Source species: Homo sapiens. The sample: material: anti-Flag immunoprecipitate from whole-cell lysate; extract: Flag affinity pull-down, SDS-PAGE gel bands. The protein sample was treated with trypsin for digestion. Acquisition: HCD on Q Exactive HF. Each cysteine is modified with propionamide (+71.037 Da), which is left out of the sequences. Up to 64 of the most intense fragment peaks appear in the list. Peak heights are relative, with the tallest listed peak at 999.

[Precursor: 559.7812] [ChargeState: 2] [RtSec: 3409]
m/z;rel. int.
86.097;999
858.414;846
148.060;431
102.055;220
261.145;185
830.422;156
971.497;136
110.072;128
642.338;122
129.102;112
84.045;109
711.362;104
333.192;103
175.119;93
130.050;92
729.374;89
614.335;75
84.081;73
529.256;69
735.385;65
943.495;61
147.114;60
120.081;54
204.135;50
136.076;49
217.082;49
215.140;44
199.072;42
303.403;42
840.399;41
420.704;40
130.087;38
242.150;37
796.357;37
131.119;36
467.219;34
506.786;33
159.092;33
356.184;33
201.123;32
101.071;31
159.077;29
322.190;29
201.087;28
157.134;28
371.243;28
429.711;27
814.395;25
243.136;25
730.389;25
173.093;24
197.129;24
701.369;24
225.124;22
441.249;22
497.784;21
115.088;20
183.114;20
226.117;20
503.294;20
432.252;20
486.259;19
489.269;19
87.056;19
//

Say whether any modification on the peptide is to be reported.
No, none.

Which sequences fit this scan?
#1 RPCTLSELE 0.99

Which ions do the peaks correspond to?
86.10: imm(L/I)
858.41: b7
148.06: y1
102.06: imm(E)
261.15: y2
830.42: a7
971.50: b8
642.34: b5
84.05: imm(E-H2O)
711.36: b6-H2O
130.05: y1-H2O
729.37: b6
529.26: b4
217.08: internal SE
215.14: internal TL
199.07: internal SE-H2O
840.40: b7-H2O
420.70: b7-H2O(2+)
356.18: b6-H2O(2+)
201.12: internal LS
429.71: b7(2+)
243.14: y2-H2O
197.13: internal TL-H2O
183.11: internal LS-H2O

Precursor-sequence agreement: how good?
That is an error of +3.7 ppm, since the calculated m/z is 559.7792.

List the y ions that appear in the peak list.
y1 and y2.

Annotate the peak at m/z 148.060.
The peak at m/z 148.060 is the ion y1, which here means the last residue (E), charge 1+.

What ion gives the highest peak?
That's imm(L/I) at m/z 86.097, in other words the immonium ion of leucine or isoleucine.